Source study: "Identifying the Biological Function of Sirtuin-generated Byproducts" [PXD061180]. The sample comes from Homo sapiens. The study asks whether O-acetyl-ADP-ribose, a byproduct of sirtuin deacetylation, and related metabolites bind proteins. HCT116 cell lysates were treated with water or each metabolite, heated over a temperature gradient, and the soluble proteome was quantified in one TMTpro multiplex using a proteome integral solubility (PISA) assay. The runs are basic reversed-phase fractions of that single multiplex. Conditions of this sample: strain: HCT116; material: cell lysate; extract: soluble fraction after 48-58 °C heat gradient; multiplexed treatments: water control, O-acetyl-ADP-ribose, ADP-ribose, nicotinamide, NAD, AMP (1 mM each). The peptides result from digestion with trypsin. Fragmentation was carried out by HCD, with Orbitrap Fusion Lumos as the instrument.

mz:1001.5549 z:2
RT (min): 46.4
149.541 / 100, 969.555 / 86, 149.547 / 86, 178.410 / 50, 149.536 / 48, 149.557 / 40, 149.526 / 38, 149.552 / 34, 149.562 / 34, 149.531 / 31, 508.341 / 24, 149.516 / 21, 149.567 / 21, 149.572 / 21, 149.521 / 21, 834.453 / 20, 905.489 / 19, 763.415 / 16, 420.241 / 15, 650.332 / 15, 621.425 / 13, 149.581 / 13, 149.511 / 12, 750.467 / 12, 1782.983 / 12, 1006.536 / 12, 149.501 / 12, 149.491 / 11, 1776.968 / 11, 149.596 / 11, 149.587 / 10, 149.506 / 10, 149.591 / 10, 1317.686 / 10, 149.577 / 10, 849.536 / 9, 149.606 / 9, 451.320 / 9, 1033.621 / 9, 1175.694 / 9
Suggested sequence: [TMTpro]-DTELAATM[Oxidation]VELGK[TMTpro], firm
Mass error: +0.2 ppm | Protein: PDZ domain-containing protein GIPC1 (GIPC1, O14908) | Species: Homo sapiens | Measured neutral mass: 2001.095 Da | Residues whose order the peaks leave open: T2-E3
Interpreted peaks:
149.541 / 100 "?", 969.555 / 86 "parent-CH4SO 2+", 149.547 / 86 "?", 178.410 / 50 "?", 149.536 / 48 "?", 149.557 / 40 "?", 149.526 / 38 "?", 149.552 / 34 "?", 149.562 / 34 "?", 149.531 / 31 "?", 508.341 / 24 "y2", 149.516 / 21 "?", 149.567 / 21 "?", 149.572 / 21 "?", 149.521 / 21 "?", 834.453 / 20 "b5", 905.489 / 19 "b6", 763.415 / 16 "b4", 420.241 / 15 "b1", 650.332 / 15 "b3", 621.425 / 13 "y3", 149.581 / 13 "?", 149.511 / 12 "?", 750.467 / 12 "y4", 1782.983 / 12 "?", 1006.536 / 12 "b7", 149.501 / 12 "?", 149.491 / 11 "?", 1776.968 / 11 "?", 149.596 / 11 "?", 149.587 / 10 "?", 149.506 / 10 "?", 149.591 / 10 "?", 1317.686 / 10 "b10-CH4SO", 149.577 / 10 "?", 849.536 / 9 "y5", 149.606 / 9 "?", 451.320 / 9 "y1", 1033.621 / 9 "y7-CH4SO", 1175.694 / 9 "y9-CH4SO"